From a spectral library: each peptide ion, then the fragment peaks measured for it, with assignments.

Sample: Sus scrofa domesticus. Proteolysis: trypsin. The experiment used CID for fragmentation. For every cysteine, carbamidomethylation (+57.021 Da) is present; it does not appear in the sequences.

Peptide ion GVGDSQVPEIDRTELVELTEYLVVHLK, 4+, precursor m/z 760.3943
60.042	5	?
72.080	75	imm(V)
86.095	43	imm(L/I)
91.051	4	?
129.101	100	a2+
136.073	8	imm(Y)
145.059	6	?
157.095	44	b2+
197.127	5	int VP
198.087	6	int SQ-H2O
203.102	7	int TE-CO
214.115	9	b3+
216.099	10	int SQ
225.122	5	?
229.119	4	int ID
231.098	7	int TE
241.084	4	?
260.193	7	y2+
308.661	5	?
329.145	11	b4+
331.132	5	?
370.134	11	?
394.168	7	?
397.255	11	y3+
416.172	7	b5+
436.272	4	y7++
459.220	4	?
469.204	5	?
470.195	10	?
487.213	9	?
496.325	14	y4+
509.206	4	?
552.826	4	?
595.392	15	y5+
615.308	5	a7+
625.296	6	b7-H2O+
626.302	6	?
643.308	10	b7+
673.855	6	?
674.681	5	?
708.477	10	y6+
732.602	4	?
751.896	5	?
755.890	8	prec-H2O++++
793.430	5	?
793.771	7	?
799.440	15	y20+++
800.108	21	?
832.452	6	y21+++
832.799	13	?
871.540	10	y7+
872.533	6	?
891.951	5	?
898.489	4	?
904.167	4	y23+++
922.010	9	?
955.496	6	?
956.175	5	?
956.494	6	?
961.519	10	y25+++
961.841	22	?
1000.571	5	y8+
1102.625	5	?
1198.661	14	y20++
Estimated confidence: 90%